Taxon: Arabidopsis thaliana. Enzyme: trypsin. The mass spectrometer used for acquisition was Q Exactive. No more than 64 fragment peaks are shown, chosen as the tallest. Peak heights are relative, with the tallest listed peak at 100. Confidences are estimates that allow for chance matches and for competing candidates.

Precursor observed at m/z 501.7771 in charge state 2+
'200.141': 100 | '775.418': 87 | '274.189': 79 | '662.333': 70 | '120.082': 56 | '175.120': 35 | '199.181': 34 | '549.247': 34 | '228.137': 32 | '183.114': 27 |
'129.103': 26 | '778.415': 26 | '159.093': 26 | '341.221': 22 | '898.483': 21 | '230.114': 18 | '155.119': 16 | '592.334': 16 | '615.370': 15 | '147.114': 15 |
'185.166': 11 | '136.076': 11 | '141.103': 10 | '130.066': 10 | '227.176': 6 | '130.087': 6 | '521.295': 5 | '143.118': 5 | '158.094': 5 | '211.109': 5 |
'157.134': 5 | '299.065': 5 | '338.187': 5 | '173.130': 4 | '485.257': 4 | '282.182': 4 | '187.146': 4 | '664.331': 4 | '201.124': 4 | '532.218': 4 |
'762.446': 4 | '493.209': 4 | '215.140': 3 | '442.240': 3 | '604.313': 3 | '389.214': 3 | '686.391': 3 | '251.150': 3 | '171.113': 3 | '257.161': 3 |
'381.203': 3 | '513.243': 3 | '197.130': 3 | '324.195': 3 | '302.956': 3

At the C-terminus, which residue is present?
Arginine [R].

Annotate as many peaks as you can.
y1 +R = 175.120 | y2 +V = 274.189 | y3 +D = 389.214 | y4 +C(cam) = 549.247 | y5 +I = 662.333 | y6 +L = 775.418 | b2 +NL = 228.137 | b3 +L = 341.221 | y1-17 = 158.094 | y2-17 = 257.161 | y4-17 = 532.218 | b2-17 = 211.109 | b3-17 = 324.195 | a2 = 200.141 | internal LL-28 = 199.181 | internal LL = 227.176

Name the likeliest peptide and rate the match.
NLLIC(cam)DVR
How sure: very strong, 99%

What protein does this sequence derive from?
5-oxoprolinase 1 (OXP1, Q9FIZ7), residues 628 to 635; it is shared, with other genes numbering 4.

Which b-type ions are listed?
b2 and b3.

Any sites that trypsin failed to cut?
None were missed.